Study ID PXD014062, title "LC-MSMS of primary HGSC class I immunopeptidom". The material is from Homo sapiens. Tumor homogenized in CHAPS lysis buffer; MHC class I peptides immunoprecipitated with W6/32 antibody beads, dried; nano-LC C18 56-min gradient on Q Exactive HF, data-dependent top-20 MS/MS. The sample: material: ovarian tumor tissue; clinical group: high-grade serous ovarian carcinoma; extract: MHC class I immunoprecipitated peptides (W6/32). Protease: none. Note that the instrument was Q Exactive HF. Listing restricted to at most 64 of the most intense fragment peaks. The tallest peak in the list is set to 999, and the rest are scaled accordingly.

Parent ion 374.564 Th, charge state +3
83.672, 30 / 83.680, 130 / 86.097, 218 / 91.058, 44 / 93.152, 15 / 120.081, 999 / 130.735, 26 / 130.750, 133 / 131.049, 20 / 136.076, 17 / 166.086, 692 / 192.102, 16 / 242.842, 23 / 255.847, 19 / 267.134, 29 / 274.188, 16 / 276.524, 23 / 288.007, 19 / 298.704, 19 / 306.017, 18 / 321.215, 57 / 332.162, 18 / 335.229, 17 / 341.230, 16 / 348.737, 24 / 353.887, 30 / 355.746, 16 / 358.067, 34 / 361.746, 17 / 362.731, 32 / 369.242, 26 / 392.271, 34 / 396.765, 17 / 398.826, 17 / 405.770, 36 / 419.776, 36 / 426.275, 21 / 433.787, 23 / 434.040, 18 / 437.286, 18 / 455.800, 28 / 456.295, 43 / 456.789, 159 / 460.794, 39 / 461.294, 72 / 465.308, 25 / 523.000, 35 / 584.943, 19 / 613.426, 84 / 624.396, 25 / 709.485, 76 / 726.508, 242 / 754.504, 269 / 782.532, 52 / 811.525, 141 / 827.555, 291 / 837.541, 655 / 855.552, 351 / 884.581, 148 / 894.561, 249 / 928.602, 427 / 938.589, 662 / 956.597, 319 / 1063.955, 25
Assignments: 166.086: y1, 267.134: y2, 321.215: b5 2+, 754.504: b6, 855.552: b7, 956.597: b8, 624.396: b5-NH3, 369.242: b6-NH3 2+, 837.541: b7-H2O, 938.589: b8-H2O, 726.508: a6, 827.555: a7, 928.602: a8, 86.097: imm(L/I), 120.081: imm(F)
Leading candidate: RRKSLLTTF 99%
Chemical formula: C50H88N16O13 | Monoisotopic mass: 1120.6717 Da | Bonds covered: 4 of 8 | Species: Homo sapiens | Order taken from the database: R1-L5